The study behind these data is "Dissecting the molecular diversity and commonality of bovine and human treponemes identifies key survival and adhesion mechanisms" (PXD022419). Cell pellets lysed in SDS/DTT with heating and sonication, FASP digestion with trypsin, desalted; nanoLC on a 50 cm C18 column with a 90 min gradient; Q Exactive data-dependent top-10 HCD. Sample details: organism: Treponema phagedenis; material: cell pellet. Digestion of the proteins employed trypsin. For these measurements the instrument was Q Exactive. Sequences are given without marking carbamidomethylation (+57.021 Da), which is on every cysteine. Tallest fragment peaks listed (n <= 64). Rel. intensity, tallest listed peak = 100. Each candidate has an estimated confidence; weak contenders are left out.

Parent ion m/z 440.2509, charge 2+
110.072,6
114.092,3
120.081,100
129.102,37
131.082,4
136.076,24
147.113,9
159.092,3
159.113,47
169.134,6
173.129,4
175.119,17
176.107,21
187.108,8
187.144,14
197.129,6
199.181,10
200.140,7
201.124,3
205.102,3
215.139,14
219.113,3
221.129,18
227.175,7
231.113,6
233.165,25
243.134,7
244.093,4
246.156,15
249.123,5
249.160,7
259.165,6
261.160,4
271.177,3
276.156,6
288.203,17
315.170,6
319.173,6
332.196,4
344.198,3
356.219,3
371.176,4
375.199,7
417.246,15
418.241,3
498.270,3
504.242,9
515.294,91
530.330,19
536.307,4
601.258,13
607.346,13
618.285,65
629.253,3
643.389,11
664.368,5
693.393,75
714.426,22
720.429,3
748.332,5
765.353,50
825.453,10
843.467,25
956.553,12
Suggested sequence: SVYIEIR
Assignment confidence: almost certain, 99%
Modifications: none
Explained intensity: 24%
Cleavages seen: 5 of 6
Observed mass: 878.487 Da
Fragment annotation:
Imm-Y: 136.076
a2: 159.113
y1: 175.119
b2: 187.108
y2-NH3: 271.177
y2: 288.203
internal-IEI: 356.219
y3: 417.246
y4: 530.330
y5: 693.393